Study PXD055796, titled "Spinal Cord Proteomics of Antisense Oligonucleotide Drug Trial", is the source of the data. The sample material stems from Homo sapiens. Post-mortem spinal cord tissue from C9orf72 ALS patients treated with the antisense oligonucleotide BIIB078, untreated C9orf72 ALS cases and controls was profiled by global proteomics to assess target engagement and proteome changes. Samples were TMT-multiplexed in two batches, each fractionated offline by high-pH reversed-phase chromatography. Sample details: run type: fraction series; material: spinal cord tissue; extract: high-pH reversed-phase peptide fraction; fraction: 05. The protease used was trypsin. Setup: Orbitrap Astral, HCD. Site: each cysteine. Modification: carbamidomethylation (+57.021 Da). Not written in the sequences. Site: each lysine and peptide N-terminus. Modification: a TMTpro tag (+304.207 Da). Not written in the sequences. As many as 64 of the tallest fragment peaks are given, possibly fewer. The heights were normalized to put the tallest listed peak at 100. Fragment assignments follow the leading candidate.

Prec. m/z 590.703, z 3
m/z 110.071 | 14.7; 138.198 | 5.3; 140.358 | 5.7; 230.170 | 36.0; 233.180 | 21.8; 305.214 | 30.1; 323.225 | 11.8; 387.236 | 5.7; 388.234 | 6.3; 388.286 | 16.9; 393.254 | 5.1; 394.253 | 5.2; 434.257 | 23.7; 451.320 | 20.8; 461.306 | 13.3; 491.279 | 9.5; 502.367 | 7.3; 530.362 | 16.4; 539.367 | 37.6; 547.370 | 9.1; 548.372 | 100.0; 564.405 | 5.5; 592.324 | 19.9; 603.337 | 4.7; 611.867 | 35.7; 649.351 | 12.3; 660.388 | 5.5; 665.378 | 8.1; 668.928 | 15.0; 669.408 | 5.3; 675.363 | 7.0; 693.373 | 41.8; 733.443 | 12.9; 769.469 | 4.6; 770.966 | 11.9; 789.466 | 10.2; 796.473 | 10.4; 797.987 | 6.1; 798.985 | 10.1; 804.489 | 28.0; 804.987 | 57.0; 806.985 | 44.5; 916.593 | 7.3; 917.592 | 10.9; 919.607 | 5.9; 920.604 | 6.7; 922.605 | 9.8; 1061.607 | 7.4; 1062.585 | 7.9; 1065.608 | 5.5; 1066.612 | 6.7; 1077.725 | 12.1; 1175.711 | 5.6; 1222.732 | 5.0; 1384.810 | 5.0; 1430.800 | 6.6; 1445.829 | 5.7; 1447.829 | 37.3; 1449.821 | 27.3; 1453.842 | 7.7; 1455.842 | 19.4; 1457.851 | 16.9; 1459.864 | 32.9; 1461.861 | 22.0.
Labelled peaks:
ion	m/z
intact tag	305.21
b1	434.26
y1	451.32
b2	491.28
y2-H2O	530.36
y4++	539.37
y2	548.37
b3	592.32
b6++	611.87
b7++	660.39
a4	665.38
y7++	668.93
b4-H2O	675.36
b4	693.37
y4	1077.73
b6	1222.73
Candidates, best first:
1. EGTTPKPK, 99%
Formula: C61[13C]21H139N13[15N]6O22
Calculated monoisotopic mass: 1769.0869 Da
Explained intensity: 38%
Bond coverage: 6 of 7
Observed mass: 1769.087 Da